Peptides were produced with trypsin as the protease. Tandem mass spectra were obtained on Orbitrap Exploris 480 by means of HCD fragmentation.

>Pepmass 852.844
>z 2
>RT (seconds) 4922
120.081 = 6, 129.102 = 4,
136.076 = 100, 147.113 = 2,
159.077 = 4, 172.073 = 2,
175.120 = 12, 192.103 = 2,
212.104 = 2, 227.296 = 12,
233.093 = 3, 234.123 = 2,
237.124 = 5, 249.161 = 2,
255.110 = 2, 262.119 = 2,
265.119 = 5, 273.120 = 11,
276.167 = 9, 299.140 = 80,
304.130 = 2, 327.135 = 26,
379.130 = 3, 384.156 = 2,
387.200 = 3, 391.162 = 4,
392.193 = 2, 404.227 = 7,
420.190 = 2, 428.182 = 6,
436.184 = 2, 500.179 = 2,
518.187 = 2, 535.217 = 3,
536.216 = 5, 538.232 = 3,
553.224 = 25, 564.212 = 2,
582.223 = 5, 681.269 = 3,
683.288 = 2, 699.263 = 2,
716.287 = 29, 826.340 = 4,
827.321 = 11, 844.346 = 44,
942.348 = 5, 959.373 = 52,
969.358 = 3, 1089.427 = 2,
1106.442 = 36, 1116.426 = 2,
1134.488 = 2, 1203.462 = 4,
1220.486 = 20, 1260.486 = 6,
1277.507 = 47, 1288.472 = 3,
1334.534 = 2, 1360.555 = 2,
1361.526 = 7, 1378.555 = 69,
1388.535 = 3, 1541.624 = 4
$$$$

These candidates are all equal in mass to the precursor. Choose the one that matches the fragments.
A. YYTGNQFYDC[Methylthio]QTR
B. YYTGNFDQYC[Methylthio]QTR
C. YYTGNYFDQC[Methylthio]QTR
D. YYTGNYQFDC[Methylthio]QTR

The answer is B, YYTGNFDQYC[Methylthio]QTR. For the b and y ions, the match counts are 11 for A, 14 for B, 12 for C and 11 for D.

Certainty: 99%
Assignments:
ion	m/z
y1 +R	175.120
y2 +T	276.167
y3 +Q	404.227
y4 +C[Methylthio]	553.224
y5 +Y	716.287
y6 +Q	844.346
y7 +D	959.373
y8 +F	1106.442
y9 +N	1220.486
y10 +G	1277.507
y11 +T	1378.555
y12 +Y	1541.624
b2 +YY	327.135
b3 +T	428.182
y3-NH3	387.200
y4-H2O	535.217
y5-NH3	699.263
y6-H2O	826.340
y6-NH3	827.321
y7-NH3	942.348
y9-NH3	1203.462
y10-NH3	1260.486
y11-H2O	1360.555
y11-NH3	1361.526
y11-NH3++	681.269
b5-NH3	582.223
a2	299.140
TG internal	159.077
GN internal	172.073
NF-CO internal	234.123
YT-CO internal	237.124
TGN-H2O internal	255.110
NF internal	262.119
YT internal	265.119
TGN internal	273.120
FDQ internal	391.162
TGNF internal	420.190
YTGN internal	436.184
F immonium	120.081
Y immonium	136.076